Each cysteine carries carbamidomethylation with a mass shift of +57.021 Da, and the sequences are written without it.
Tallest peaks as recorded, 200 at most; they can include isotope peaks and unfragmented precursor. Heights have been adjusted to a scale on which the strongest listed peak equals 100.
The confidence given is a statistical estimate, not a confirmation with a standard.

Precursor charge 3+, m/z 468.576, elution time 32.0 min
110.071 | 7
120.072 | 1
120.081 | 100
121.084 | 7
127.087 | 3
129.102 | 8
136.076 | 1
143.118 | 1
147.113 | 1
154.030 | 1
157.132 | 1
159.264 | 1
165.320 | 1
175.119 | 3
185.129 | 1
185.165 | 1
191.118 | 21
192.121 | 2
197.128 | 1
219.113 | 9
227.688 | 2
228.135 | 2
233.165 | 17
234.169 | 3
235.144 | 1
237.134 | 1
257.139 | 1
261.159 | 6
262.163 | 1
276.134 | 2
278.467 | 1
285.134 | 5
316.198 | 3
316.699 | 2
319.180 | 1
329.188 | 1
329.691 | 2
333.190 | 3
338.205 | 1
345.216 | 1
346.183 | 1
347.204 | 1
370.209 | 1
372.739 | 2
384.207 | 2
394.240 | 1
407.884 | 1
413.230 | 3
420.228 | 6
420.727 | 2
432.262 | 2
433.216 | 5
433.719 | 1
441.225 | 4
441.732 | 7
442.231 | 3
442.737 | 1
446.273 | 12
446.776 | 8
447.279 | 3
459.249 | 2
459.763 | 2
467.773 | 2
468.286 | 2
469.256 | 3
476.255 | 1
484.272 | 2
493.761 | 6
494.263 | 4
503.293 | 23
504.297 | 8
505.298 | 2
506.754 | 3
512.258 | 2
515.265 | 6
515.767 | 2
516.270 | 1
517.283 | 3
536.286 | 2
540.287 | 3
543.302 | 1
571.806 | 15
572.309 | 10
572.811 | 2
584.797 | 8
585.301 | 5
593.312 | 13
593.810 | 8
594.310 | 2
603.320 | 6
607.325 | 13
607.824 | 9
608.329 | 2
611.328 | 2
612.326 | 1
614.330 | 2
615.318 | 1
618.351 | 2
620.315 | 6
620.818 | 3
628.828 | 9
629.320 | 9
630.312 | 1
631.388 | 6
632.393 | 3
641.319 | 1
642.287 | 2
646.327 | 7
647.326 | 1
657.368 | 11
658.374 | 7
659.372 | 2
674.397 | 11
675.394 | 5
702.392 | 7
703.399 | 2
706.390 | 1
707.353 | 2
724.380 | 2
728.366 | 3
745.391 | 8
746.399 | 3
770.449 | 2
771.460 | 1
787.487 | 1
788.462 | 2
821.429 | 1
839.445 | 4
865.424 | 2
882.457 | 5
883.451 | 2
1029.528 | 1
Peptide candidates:
1) FAGVFHVEK(+43.01)NGR 90%
Mods: carbamylation on K9; Calculated mass: 1402.7106 Da; Explained intensity: 47%; Cleavages seen: 10 of 11; Organism: Homo sapiens; Residues the ladder does not order: N10-G11
Fragment matches: 110.071 [immonium H], 120.081 [immonium F], 121.084 [immonium F iso1], 175.119 [y1+], 191.118 [a2+], 192.121 [a2+ iso1], 219.113 [b2+], 228.135 [internal AGV], 237.134 [internal HV], 257.139 [internal FH-CO], 276.134 [b3+], 285.134 [internal FH], 346.183 [y3+], 384.207 [internal VFH], 433.216 [y7-NH3++], 433.719 [y7-NH3++ iso1], 441.225 [internal GVFH], 441.732 [y7++], 442.231 [y7++ iso1], 442.737 [y7++ iso2], 506.754 [y8-NH3++], 515.265 [y8++], 515.767 [y8++ iso1], 516.270 [y8++ iso2], 517.283 [y4+], 584.797 [y10-NH3++], 585.301 [y10-NH3++ iso1], 593.312 [y10++], 593.810 [y10++ iso1], 594.310 [y10++ iso2], 620.315 [y11-NH3++], 620.818 [y11-NH3++ iso1], 628.828 [y11++], 641.319 [b6-H2O+], 646.327 [y5+], 647.326 [y5+ iso1], 728.366 [y6-NH3+], 745.391 [y6+], 746.399 [y6+ iso1], 865.424 [y7-NH3+], 882.457 [y7+], 1029.528 [y8+]

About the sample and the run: The sample comes from Homo sapiens. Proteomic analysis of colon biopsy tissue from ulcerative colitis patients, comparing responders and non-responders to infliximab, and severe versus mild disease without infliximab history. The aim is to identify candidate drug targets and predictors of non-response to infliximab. Sample details: material: colon biopsy tissue; clinical group: severe ulcerative colitis; treatment: none (no infliximab history). Digestion of the proteins employed trypsin. The fragmentation method was HCD, and the measurements were made on Orbitrap Exploris 480.